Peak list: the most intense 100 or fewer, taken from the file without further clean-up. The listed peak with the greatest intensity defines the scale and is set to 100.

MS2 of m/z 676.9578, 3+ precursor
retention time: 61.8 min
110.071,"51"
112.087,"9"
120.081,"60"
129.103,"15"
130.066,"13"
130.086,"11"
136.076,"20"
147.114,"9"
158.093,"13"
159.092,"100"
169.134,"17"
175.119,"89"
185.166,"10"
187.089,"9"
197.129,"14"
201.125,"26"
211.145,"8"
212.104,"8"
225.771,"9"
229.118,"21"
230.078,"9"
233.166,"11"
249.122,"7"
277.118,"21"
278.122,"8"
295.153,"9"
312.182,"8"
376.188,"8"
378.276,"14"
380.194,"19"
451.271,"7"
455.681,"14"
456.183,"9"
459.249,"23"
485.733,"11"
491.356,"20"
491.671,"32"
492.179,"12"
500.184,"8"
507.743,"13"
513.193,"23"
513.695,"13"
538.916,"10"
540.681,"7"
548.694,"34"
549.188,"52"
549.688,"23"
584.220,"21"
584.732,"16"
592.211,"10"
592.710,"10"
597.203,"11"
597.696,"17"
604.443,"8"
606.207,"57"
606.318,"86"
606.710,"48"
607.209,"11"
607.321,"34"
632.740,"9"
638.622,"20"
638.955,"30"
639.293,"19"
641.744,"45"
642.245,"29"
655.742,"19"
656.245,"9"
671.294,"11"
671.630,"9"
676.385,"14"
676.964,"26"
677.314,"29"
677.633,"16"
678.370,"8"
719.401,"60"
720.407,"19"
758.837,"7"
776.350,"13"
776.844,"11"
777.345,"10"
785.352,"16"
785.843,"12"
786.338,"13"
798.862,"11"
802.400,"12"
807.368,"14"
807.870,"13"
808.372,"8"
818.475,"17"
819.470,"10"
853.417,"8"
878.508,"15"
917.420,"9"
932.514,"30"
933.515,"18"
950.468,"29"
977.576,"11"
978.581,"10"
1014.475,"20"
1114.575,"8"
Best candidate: DGGWPTWGSDNVIFFHR plus a calcium ion in place of two protons (+37.947 Da), site not determined (90%)
Measured neutral mass: 2027.852 Da
What each peak is: 159.092 = imm. W, 175.119 = y1, 606.318 = y4, 719.401 = y5, 120.081 = imm. F, 110.071 = imm. H, 607.321 = y4 13C, 638.955 = y16³⁺ 13C, 932.514 = y7, 676.964 = precursor³⁺, 459.249 = y3, 638.622 = y16³⁺, 639.293 = y16³⁺ 13C2, 720.407 = y5 13C, 933.515 = y7 13C, 818.475 = y6, 807.368 = y13²⁺, 158.093 = y1-NH3, 807.870 = y13²⁺ 13C, 671.294 = precursor-NH3³⁺, 230.078 = b3, 671.630 = precursor-NH3³⁺ 13C, 112.087 = imm. R-NH3, 295.153 = y2-NH3, 808.372 = y13²⁺ 13C2, 312.182 = y2, 758.837 = y12²⁺

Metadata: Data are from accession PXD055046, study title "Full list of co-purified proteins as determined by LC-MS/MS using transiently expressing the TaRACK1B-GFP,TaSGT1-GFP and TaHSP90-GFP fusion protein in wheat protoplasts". Organism: Triticum aestivum. Conditions of this sample: material: protoplasts; genotype: transient expression of TaSGT1-GFP; treatment: bait TaSGT1-GFP; time: 16 h after transfection; extract: immunoprecipitation eluate. Proteins were cut into peptides with trypsin. The technique used to fragment the peptides was HCD.